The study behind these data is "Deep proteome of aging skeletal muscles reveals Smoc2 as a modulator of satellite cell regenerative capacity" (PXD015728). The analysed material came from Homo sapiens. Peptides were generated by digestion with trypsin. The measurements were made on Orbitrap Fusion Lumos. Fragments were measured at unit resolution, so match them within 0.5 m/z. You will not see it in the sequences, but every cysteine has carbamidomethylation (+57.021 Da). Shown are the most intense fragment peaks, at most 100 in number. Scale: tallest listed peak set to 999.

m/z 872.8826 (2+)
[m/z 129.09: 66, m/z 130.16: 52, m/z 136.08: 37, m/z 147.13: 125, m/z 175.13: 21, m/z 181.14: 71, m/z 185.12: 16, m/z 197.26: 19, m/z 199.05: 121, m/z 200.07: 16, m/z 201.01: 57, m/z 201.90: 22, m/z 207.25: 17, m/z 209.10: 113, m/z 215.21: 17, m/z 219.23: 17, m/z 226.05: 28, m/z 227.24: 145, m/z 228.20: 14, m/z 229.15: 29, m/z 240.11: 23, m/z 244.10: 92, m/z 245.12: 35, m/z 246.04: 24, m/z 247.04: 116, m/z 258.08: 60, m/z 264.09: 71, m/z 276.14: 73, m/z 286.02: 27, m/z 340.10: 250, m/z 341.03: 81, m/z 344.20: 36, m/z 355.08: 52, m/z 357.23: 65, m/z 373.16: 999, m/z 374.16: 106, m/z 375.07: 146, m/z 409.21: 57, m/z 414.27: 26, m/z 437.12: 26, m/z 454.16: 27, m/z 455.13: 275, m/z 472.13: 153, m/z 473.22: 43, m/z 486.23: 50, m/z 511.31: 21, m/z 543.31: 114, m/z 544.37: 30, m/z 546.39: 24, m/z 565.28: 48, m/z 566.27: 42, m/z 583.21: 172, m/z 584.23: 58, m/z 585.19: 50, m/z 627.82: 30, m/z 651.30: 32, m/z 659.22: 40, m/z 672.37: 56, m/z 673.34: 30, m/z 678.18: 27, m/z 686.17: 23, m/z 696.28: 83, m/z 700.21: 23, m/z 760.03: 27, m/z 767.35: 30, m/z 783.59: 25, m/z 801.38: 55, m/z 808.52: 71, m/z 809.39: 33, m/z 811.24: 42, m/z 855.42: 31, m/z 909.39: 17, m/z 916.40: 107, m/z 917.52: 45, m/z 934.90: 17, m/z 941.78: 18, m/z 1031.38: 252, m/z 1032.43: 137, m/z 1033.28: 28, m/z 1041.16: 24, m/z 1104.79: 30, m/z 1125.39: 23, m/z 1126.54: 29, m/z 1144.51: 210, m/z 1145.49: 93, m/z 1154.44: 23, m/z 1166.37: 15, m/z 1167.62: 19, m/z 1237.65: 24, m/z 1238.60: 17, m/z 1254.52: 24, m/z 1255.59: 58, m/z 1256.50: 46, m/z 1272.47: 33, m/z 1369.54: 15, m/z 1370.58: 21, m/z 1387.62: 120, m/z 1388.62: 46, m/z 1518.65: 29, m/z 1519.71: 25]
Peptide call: EPMDQLDDEEGLPEK
Assignment confidence: firm
Also possible: none close
Elemental formula: C72H113N17O31S; Precursor mass error: -0.2 ppm; Intensity explained: 63%; Cleavages seen: 12 of 14; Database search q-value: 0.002; Protein match: Non-POU domain-containing octamer-binding protein (NONO, Q15233); Protein positions: 225-239; Observed mass: 1743.751 Da; Specificity: one end was not made by the enzyme; Order taken from the database: D4-Q5, D8-E9
Peak assignments:
  147.13 y(1)
  276.14 y(2)
  373.16 y(3)
  486.23 y(4)
  543.31 y(5)
  672.37 y(6)
  916.40 y(8)
  1031.38 y(9)
  1144.51 y(10)
  1387.62 y(12)
  1518.65 y(13)
  808.52 y(14)++
  227.24 b(2)
  129.09 y(1)-H2O
  258.08 y(2)-H2O
  1126.54 y(10)-H2O
  1254.52 y(11)-H2O
  1255.59 y(11)-NH3
  1370.58 y(12)-NH3
  209.10 b(2)-H2O
  340.10 b(3)-H2O
  455.13 b(4)-H2O
  583.21 b(5)-H2O
  696.28 b(6)-H2O
  811.24 b(7)-H2O
  199.05 a(2)
  374.16 y(3) isotope
  544.37 y(5) isotope
  673.34 y(6) isotope
  917.52 y(8) isotope
  1032.43 y(9) isotope
  1145.49 y(10) isotope
  1256.50 y(11)-NH3 isotope
  1388.62 y(12) isotope
  1519.71 y(13) isotope